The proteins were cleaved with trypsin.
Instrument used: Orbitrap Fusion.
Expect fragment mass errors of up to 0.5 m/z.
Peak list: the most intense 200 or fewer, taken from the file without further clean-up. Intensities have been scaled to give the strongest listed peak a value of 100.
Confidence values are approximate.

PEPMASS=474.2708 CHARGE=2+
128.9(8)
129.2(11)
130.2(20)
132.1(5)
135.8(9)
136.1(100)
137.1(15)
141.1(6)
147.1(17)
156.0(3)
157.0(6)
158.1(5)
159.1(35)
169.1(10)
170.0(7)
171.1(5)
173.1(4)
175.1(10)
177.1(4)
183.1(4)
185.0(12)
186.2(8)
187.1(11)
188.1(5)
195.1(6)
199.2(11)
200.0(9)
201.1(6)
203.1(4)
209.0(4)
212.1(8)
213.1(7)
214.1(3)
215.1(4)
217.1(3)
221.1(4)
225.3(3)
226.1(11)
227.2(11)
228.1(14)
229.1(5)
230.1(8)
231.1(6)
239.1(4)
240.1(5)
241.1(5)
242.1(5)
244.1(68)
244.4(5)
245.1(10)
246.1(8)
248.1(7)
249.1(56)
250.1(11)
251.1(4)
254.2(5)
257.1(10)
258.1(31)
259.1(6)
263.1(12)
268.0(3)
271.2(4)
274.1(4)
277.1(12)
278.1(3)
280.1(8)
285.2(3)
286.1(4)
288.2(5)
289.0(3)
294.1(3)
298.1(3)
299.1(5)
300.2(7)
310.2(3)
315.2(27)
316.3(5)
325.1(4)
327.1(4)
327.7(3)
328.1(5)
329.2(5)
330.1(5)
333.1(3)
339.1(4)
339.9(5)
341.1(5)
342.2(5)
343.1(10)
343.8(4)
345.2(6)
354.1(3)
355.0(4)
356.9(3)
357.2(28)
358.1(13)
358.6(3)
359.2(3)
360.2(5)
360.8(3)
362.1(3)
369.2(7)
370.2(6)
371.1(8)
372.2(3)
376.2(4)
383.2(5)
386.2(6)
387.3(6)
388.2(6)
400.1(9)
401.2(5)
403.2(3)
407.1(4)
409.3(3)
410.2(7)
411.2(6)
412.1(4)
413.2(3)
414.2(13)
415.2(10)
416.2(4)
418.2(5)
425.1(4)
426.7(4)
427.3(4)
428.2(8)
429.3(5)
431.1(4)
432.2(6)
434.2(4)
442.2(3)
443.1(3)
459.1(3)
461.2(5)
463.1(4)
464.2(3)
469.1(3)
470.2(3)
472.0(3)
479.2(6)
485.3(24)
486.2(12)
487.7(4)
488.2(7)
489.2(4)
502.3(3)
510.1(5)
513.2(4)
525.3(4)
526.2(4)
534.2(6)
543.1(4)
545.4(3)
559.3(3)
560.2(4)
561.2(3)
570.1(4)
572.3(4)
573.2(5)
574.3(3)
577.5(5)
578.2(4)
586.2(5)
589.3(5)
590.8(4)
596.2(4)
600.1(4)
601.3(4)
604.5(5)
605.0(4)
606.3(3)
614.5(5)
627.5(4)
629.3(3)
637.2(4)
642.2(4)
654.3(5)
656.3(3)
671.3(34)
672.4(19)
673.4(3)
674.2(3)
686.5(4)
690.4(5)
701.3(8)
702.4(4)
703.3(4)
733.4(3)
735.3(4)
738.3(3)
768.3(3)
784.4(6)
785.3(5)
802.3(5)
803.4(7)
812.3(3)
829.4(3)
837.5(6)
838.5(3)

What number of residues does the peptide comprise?
Residue count: 8.

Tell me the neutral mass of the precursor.
Evaluating 2 × (m/z − 1.00728) gives 946.527 Da.

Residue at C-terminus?
It is lysine (K).

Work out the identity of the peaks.
* 147.1 = y(1) +K
* 244.1 = y(2) +P
* 315.2 = y(3) +A
* 414.2 = y(4) +V
* 485.3 = y(5) +A
* 671.3 = y(6) +W
* 277.1 = b(2) +YL
* 226.1 = y(2)-H2O
* 249.1 = a(2)
* 159.1 = imm. W
* 672.4 = y(6) M+1

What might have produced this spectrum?
YLWAVAPK (prob. 99%)

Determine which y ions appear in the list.
y1, y2, y3, y4, y5 and y6.

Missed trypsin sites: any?
It has none.